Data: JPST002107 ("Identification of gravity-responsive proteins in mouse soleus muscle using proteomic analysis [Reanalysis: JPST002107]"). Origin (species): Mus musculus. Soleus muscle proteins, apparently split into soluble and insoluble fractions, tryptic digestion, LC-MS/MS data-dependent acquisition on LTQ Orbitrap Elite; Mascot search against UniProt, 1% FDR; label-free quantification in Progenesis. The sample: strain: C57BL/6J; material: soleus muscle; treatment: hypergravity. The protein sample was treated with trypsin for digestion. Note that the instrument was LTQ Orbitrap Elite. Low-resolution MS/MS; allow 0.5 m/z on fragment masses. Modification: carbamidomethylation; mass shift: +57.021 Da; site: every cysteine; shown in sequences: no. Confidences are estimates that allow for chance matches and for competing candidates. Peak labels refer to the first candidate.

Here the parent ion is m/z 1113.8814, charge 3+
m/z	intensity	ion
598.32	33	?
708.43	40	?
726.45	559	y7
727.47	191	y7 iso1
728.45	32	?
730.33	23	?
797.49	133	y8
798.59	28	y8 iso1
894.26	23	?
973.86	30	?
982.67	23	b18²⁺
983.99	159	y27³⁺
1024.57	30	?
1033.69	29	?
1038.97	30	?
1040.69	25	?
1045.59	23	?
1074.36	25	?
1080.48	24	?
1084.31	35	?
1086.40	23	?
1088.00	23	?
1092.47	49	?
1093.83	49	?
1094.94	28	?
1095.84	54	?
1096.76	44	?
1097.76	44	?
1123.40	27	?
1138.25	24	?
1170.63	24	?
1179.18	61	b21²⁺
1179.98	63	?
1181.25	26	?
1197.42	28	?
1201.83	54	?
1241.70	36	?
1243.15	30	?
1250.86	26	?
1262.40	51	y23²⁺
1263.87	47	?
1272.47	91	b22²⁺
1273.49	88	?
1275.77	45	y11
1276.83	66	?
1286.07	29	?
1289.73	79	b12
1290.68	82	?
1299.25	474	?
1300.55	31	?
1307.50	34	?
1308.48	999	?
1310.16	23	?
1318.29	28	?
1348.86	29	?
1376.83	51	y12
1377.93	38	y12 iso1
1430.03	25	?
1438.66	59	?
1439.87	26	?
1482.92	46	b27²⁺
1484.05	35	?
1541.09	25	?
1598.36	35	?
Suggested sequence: MIM[Oxidation]TNPIATGKDPTFDTITYEWAPPGVTQK (prob. 0.45) / M[Oxidation]IMTNPIATGKDPTFDTITYEWAPPGVTQK (prob. 0.45)
Taxon: Mus musculus; Measured neutral mass: 3338.622 Da